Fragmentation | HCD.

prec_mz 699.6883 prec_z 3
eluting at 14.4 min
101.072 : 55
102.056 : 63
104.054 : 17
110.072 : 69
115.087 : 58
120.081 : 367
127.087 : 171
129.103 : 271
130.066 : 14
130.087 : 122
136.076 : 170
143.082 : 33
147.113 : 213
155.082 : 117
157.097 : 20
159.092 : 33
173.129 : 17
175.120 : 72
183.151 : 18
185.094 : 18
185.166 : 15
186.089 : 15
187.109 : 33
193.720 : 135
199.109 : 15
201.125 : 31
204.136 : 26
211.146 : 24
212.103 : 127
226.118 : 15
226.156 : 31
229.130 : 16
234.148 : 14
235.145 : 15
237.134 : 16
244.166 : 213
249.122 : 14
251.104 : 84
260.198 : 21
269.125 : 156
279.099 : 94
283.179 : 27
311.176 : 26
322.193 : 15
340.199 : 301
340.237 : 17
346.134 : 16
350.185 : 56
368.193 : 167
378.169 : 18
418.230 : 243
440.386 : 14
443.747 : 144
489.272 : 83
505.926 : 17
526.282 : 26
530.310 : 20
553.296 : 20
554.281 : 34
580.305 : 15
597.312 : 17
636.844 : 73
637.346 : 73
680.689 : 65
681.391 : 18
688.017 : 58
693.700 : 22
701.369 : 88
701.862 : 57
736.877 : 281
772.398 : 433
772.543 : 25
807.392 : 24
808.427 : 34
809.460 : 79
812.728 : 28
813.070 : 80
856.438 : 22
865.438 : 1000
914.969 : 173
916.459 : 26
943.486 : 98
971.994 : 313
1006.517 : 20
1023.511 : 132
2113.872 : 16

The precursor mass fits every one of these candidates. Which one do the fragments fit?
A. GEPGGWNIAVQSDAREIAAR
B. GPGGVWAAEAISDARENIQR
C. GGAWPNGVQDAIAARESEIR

Option B, GPGGVWAAEAISDARENIQR.

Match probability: 99%
Ion assignments: Imm-Q at 101.072, Imm-E at 102.056, int. AA-28 at 115.087, a2 at 127.087, int. GV-28 at 129.103, int. AA at 143.082, b2 at 155.082, int. GV at 157.097, Imm-W at 159.092, int. IS-28 at 173.129, y1 at 175.120, int. IS at 201.125, b3 at 212.103, b4 at 269.125, a5 at 340.199, b5-18 at 350.185, b5 at 368.193, y7^2 at 443.747, a6 at 526.282, y4 at 530.310, b6 at 554.281, y11^2 at 636.844, y11^2+i at 637.346, y12^2 at 701.369, y13^2 at 736.877, y14^2 at 772.398, b9-18 at 807.392, y15-18^2 at 856.438, y15^2 at 865.438, y16^2 at 914.969, y17^2 at 943.486, y18^2 at 971.994